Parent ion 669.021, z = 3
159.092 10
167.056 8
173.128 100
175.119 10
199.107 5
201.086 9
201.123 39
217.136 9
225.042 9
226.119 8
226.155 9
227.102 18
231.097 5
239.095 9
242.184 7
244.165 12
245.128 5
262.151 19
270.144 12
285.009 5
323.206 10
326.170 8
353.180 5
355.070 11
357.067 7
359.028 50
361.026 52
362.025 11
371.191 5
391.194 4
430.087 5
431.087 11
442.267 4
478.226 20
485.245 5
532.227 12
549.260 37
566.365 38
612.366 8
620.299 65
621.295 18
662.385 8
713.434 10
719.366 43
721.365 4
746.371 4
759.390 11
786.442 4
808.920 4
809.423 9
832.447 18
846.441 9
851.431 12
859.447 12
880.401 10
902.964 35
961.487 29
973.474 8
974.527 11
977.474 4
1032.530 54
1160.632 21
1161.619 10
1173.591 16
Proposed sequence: SLSTVEDLKAEIVAASESR
ID confidence: 99%
PTMs: none; Cleavages seen: 15 of 18
Explained peaks: 173.128 = a2 | 620.299 = y6 | 1032.530 = y10 | 719.366 = y7 | 201.123 = b2 | 549.260 = y5 | 902.964 = y17^2 | 961.487 = y9 | 1160.632 = y11 | 478.226 = y4 | 262.151 = y2 | 832.447 = y8 | 1173.591 = b11 | 859.447 = y16^2 | 270.144 = b3-H2O | 532.227 = y5-NH3 | 759.390 = y14^2 | 175.119 = y1 | 201.086 = internal AE | 242.184 = internal LK | 371.191 = b4-H2O | 245.128 = y2-NH3 | 391.194 = y3 | 442.267 = internal LKAE | 808.920 = y15^2

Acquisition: Taxon: Rattus norvegicus. Sample details: material: beta cell line (insulinoma cells); extract: anti-FLAG co-immunoprecipitate, on-bead tryptic digest. The sample was digested using trypsin. The peptide ions were fragmented by HCD; the mass spectrometer was Q Exactive.